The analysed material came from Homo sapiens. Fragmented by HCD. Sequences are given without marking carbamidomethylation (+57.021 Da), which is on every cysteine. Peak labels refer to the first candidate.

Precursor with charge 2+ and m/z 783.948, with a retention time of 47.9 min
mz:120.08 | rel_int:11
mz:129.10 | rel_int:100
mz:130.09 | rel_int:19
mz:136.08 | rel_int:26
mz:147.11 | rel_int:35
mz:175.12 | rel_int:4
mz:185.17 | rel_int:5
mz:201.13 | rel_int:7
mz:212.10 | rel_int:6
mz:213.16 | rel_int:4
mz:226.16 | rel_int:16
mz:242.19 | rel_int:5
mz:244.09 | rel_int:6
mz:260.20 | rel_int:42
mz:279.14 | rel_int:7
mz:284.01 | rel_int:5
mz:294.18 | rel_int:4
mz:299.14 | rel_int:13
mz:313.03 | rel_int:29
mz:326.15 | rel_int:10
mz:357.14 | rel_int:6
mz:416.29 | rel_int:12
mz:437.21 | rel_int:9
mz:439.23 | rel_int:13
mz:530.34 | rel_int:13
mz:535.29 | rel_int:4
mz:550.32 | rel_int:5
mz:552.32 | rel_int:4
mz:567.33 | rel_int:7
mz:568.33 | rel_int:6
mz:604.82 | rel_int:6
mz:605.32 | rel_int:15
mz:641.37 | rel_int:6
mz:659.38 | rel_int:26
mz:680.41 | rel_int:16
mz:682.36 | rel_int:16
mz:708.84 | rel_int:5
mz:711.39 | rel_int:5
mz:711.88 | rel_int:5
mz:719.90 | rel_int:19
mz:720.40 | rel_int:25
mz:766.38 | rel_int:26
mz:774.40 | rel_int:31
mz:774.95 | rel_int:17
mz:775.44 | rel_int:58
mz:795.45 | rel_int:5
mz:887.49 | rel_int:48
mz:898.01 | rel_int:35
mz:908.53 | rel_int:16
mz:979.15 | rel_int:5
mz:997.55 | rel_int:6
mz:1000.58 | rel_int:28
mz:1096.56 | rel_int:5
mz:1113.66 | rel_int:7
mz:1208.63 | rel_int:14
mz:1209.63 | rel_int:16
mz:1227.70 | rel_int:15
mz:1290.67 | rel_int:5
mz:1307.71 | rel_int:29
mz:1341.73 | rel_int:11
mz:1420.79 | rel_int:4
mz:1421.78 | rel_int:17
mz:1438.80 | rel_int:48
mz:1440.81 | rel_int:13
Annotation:
- y1, 147.11
- y2, 260.20
- y4, 416.29
- y5, 530.34
- y6, 659.38
- y7, 774.40
- y8, 887.49
- y9, 1000.58
- y10, 1113.66
- y11, 1227.70
- y13, 1438.80
- y13²⁺, 719.90
- b2, 226.16
- b5, 567.33
- b6, 680.41
- b8, 908.53
- b11, 1208.63
- b11²⁺, 604.82
- b12, 1307.71
- b13, 1420.79
- y1-H2O, 129.10
- y1-NH3, 130.09
- y2-H2O, 242.19
- y6-H2O, 641.37
- y13-NH3, 1421.78
- y13-NH3²⁺, 711.39
- b4-NH3, 437.21
- b12-NH3, 1290.67
- prec-H2O²⁺, 774.95
- prec-NH3²⁺, 775.44
- VL-CO internal, 185.17
- PN internal, 212.10
- VL internal, 213.16
- EN internal, 244.09
- PNN internal, 326.15
- PNNL internal, 439.23
- PNNLL internal, 552.32
- y13²⁺ M+1, 720.40
- b11 M+1, 1209.63
Plausible peptides:
* KPNNLLLDENGVLK | very strong, 99%
Mods: none
Elemental formula: C69H119N19O22
Bonds covered: 13 of 13
Taxon: Homo sapiens
Neutral mass: 1565.881 Da
Order taken from the database: none